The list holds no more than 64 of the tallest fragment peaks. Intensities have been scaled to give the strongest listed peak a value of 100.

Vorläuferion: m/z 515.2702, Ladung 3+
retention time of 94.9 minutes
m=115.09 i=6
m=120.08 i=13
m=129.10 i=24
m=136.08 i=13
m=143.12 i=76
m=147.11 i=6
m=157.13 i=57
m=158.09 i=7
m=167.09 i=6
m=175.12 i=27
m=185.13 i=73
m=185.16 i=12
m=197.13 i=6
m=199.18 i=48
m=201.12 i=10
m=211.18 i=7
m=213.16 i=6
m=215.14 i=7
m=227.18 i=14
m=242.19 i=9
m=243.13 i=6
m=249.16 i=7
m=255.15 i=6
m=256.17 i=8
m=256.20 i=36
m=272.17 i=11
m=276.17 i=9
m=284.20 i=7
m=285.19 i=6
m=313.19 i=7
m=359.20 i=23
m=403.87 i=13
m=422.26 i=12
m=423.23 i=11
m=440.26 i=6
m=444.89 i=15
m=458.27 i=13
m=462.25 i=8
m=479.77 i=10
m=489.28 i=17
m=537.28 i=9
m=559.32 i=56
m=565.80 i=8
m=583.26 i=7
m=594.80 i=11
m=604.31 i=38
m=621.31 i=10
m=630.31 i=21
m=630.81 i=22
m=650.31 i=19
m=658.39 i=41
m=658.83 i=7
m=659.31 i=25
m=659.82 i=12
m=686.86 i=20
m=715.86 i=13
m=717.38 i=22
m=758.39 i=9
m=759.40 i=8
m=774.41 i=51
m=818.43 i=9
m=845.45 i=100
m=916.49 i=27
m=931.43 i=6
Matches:
1. LLEDDNK(+58.01)VTVSPR (75%)
2. anything else (25%)
Explained peaks: y1-NH3+ 158.09 | y1+ 175.12 | a2+ 199.18 | b2+ 227.18 | y2-NH3+ 255.15 | y2+ 272.17 | y3+ 359.20 | y4-H2O+ 440.26 | y4+ 458.27 | y8++ 479.77 | y9++ 537.28 | y5+ 559.32 | y10++ 594.80 | y11-H2O++ 650.31 | y6+ 658.39 | y12++ 715.86

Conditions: Experimental condition: organism: Synechococcus; treatment: cyanophage infection. The digestion used trypsin. The instrument in this experiment was Q Exactive; ions were fragmented by HCD.